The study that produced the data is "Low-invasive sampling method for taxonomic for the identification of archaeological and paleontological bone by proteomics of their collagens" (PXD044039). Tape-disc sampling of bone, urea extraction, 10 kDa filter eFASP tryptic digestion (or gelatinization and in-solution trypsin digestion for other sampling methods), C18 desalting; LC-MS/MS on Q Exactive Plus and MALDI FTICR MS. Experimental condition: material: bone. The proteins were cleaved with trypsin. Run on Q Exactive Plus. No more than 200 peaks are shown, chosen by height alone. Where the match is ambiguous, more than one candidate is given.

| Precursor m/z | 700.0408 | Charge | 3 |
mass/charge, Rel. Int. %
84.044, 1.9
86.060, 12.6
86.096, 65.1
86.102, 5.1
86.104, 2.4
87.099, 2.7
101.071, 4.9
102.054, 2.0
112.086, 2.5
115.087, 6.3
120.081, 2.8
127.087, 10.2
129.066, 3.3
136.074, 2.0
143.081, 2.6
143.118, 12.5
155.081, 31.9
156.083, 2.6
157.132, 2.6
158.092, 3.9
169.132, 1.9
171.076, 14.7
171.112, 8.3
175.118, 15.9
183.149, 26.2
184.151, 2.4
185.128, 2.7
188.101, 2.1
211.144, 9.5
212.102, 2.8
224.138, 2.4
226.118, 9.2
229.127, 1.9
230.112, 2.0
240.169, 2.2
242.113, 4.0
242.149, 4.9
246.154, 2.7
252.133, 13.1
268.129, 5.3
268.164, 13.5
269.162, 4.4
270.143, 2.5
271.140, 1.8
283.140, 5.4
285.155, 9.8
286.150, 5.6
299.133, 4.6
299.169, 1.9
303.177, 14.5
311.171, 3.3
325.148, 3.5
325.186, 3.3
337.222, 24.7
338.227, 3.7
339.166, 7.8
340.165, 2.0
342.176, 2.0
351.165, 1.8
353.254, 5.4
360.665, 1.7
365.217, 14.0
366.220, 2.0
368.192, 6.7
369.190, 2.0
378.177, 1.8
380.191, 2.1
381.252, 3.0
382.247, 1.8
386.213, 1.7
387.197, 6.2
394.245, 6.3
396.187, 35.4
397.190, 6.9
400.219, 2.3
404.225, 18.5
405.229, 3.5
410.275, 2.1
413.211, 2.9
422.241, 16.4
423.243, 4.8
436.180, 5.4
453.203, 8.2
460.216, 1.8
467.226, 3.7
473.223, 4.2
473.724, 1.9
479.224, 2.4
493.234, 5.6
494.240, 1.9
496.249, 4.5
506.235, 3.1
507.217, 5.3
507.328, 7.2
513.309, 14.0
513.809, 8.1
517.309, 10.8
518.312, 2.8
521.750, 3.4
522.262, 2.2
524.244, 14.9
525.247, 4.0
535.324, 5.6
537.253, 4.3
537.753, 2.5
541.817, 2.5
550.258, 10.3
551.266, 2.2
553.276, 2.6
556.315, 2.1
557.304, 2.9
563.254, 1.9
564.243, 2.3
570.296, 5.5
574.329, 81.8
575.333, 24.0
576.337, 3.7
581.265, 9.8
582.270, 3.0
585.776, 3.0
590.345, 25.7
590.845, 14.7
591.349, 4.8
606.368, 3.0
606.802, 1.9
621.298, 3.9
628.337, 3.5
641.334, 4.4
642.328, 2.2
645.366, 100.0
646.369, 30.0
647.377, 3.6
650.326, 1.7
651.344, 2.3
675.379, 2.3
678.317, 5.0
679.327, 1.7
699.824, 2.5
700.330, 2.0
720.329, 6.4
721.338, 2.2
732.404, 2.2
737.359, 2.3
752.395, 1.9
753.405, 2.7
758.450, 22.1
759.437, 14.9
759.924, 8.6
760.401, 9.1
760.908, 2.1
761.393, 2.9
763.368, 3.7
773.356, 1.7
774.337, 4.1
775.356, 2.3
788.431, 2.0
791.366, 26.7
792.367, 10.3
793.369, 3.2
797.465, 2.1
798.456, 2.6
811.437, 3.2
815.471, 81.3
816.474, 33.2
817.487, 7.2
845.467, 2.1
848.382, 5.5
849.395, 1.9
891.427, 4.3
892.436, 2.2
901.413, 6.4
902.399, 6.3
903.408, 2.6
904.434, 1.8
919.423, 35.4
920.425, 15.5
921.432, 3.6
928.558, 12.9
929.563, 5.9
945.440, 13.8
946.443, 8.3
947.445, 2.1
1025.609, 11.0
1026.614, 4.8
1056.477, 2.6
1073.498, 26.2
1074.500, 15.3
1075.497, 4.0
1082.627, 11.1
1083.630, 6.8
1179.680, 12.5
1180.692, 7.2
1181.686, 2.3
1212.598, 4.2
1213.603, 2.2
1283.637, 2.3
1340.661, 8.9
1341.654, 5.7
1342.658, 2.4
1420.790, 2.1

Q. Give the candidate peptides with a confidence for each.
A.
1) GSPGPQGPP(+15.99)GAPGPLGIAGITGAR (probable, 85%)

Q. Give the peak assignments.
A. 175.118 -> y1, 246.154 -> y2, 303.177 -> y3, 404.225 -> y4, 517.309 -> y5, 574.329 -> y6, 645.366 -> y7, 758.450 -> y8, 815.471 -> y9, 928.558 -> y10, 1025.609 -> y11, 513.309 -> y11(2+), 1082.627 -> y12, 541.817 -> y12(2+), 1179.680 -> y13, 590.345 -> y13(2+), 1420.790 -> y16, 242.113 -> b3, 299.133 -> b4, 396.187 -> b5, 524.244 -> b6, 581.265 -> b7, 678.317 -> b8, 791.366 -> b9, 848.382 -> b10, 919.423 -> b11, 1073.498 -> b13, 1283.637 -> b15, 1340.661 -> b16, 158.092 -> y1-NH3, 229.127 -> y2-NH3, 286.150 -> y3-NH3, 386.213 -> y4-H2O, 387.197 -> y4-NH3, 556.315 -> y6-H2O, 557.304 -> y6-NH3, 628.337 -> y7-NH3, 797.465 -> y9-H2O, 378.177 -> b5-H2O, 506.235 -> b6-H2O, 507.217 -> b6-NH3, 563.254 -> b7-H2O, 564.243 -> b7-NH3, 773.356 -> b9-H2O, 774.337 -> b9-NH3, 901.413 -> b11-H2O, 902.399 -> b11-NH3, 1056.477 -> b13-NH3, 271.140 -> a4, 368.192 -> a5, 496.249 -> a6, 553.276 -> a7, 650.326 -> a8, 763.368 -> a9, 891.427 -> a11, 127.087 -> internal PG-CO, 129.066 -> internal GA, 143.081 -> internal P(+15.99)G-CO, 143.118 -> internal LG-CO, 155.081 -> internal PG, 157.132 -> internal IA-CO, 171.076 -> internal P(+15.99)G, 171.112 -> internal LG, 183.149 -> internal PL-CO, 185.128 -> internal IA, 211.144 -> internal PL, 212.102 -> internal TGA-H2O, 226.118 -> internal PQ, 230.112 -> internal TGA, 242.149 -> internal GIA, 252.133 -> internal PGP, 268.129 -> internal GPP(+15.99), 268.164 -> internal GPL, 283.140 -> internal GPQ, 299.169 -> internal GIAG, 325.148 -> internal GPP(+15.99)G, 325.186 -> internal GPLG, 339.166 -> internal SPGP, 365.217 -> internal PGPL, 380.191 -> internal PGPQ, 381.252 -> internal PLGI, 422.241 -> internal PGPLG, 535.324 -> internal PGPLGI, 550.258 -> internal PQGPP(+15.99)G, 84.044 -> immonium Q-NH3, 86.096 -> immonium L/I, 101.071 -> immonium Q, 112.086 -> immonium R-NH3, 87.099 -> immonium L/I M+1, 156.083 -> internal PG M+1, 184.151 -> internal PL-CO M+1, 366.220 -> internal PGPL M+1, 397.190 -> b5 M+1, 405.229 -> y4 M+1, 423.243 -> internal PGPLG M+1, 513.809 -> y11(2+) M+1, 518.312 -> y5 M+1, 525.247 -> b6 M+1, 551.266 -> internal PQGPP(+15.99)G M+1, 575.333 -> y6 M+1, 576.337 -> y6 M+2, 582.270 -> b7 M+1, 590.845 -> y13(2+) M+1, 591.349 -> y13(2+) M+2, 646.369 -> y7 M+1, 647.377 -> y7 M+2, 792.367 -> b9 M+1, 793.369 -> b9 M+2, 816.474 -> y9 M+1, 892.436 -> a11 M+1, 903.408 -> b11-NH3 M+1, 920.425 -> b11 M+1, 921.432 -> b11 M+2, 929.563 -> y10 M+1, 1026.614 -> y11 M+1, 1074.500 -> b13 M+1, 1075.497 -> b13 M+2, 1083.630 -> y12 M+1, 1180.692 -> y13 M+1, 1181.686 -> y13 M+2, 1341.654 -> b16 M+1, 1342.658 -> b16 M+2

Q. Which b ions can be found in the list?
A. b3, b4, b5, b6, b7, b8, b9, b10, b11, b13, b15 and b16.

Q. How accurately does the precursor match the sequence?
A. Referenced to the computed m/z of 700.0395, the error is +1.8 ppm.

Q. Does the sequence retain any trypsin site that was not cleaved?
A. No missed cleavages.